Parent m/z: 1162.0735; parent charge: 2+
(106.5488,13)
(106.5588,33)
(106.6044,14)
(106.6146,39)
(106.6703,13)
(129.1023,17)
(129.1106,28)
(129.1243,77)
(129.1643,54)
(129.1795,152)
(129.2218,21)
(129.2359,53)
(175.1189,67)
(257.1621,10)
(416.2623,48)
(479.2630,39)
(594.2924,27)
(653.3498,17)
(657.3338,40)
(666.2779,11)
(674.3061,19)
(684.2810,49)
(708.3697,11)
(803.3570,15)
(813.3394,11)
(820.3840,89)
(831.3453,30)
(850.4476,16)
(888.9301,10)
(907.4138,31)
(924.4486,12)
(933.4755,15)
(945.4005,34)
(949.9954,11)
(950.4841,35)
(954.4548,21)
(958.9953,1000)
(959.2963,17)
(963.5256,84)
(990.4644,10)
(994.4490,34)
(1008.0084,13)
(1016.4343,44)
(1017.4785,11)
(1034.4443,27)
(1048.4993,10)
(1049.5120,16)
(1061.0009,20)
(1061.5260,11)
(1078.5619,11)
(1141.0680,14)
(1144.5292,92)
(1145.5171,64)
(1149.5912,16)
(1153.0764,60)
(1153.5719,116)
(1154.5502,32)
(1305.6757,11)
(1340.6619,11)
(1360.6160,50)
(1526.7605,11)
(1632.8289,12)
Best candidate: FGSDPAVSQERADIAAYEAAVR [probable]
Precursor error: +3.6 ppm | Bond coverage: 9 of 21 | Source protein: Tetratricopeptide TPR_2 repeat protein (Amuc_0544, B2UP12) | Protein positions: 1050-1071 | Taxon: Akkermansia muciniphila | Residues the ladder does not order: F1-D4, P5-E10, Y17-E18, A19-V21
Peak assignments:
ion	m/z
y1 +R	175.1189
y4 +AAV	416.2623
y6 +YE	708.3697
y8 +AA	850.4476
y9 +I	963.5256
y10 +D	1078.5619
y11 +A	1149.5912
y12^2 +R	653.3498
y18^2	958.9953
b13	1360.6160
y2-NH3	257.1621
y10-NH3	1061.5260
y18-H2O^2	949.9954
y18-NH3^2	950.4841
prec-H2O^2	1153.0764
prec-H2O^2 isotope	1153.5719

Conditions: The sample analysed here came from Akkermansia muciniphila ATCC BAA-835. Sample details: strain: MucT (ATCC BAA-835); material: cells; medium: basal medium; treatment: vehicle control; time: 12 h. Cleavage enzyme: trypsin. Fragmentation was carried out by HCD, with Orbitrap Exploris 480 as the instrument.